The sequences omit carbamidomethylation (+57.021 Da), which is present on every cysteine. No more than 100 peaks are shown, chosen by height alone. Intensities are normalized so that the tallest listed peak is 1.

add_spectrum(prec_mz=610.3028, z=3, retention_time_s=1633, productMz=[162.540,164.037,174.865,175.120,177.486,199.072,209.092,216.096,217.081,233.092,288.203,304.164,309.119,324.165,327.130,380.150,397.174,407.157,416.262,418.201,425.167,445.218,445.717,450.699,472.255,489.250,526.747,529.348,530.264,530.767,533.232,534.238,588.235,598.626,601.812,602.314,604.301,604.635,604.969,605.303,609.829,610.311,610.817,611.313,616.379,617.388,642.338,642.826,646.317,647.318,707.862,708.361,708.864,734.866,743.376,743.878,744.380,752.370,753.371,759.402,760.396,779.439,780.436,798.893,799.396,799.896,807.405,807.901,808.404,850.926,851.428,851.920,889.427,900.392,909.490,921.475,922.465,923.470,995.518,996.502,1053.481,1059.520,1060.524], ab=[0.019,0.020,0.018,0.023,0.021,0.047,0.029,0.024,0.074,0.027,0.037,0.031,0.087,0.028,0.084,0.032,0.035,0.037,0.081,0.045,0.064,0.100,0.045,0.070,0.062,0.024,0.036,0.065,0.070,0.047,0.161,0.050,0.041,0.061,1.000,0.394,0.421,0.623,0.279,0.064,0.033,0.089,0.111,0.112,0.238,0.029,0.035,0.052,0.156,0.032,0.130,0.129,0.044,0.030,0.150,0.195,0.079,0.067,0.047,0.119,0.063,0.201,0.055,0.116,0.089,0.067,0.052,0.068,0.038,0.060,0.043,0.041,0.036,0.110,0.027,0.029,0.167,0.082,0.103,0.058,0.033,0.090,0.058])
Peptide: QSQANQLHYLIN(+0.98)NER (good)
Modified residues: deamidation on N12 | Precursor error: +0.1 ppm | Bond coverage: 12 of 14 | Measured neutral mass: 1827.887 Da
Ions assigned:
* 604.635 = parent-NH3+++
* 604.301 = parent-H2O+++
* 604.969 = parent-NH3+++ iso1
* 743.878 = y12++ iso1
* 922.465 = y7
* 533.232 = y4
* 646.317 = y5
* 743.376 = y12++
* 707.862 = y11++
* 708.361 = y11++ iso1
* 759.402 = y6
* 798.893 = y13-NH3++
* 445.218 = b8-H2O++
* 1059.520 = y8
* 799.396 = y13-NH3++ iso1
* 327.130 = b3-NH3
* 923.470 = y7 iso1
* 744.380 = y12++ iso2
* 530.264 = y8++
* 807.901 = y13++ iso1
* 799.896 = y13-NH3++ iso2
* 752.370 = b7-H2O
* 605.303 = parent-NH3+++ iso2
* 850.926 = y14++
* 1060.524 = y8 iso1
* 807.405 = y13++
* 534.238 = y4 iso1
* 530.767 = y8++ iso1
* 753.371 = b7-H2O iso1
* 199.072 = b2-NH3
* 445.717 = b8-H2O++ iso1
* 418.201 = y3
* 708.864 = y11++ iso2
* 851.428 = y14++ iso1
* 808.404 = y13++ iso2
* 889.427 = b8-H2O
* 526.747 = b9-H2O++
* 1053.481 = b9-NH3
* 647.318 = y5 iso1
* 304.164 = y2
* 734.866 = y12-NH3++
* 216.096 = b2
* 175.120 = y1

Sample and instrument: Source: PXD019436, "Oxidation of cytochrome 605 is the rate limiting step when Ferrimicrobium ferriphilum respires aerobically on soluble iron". This sample is of Ferrimicrobium acidiphilum DSM 19497 origin. Experimental condition: strain: DSM 19497; material: cells. Enzyme: trypsin. Instrument: Orbitrap Fusion, HCD.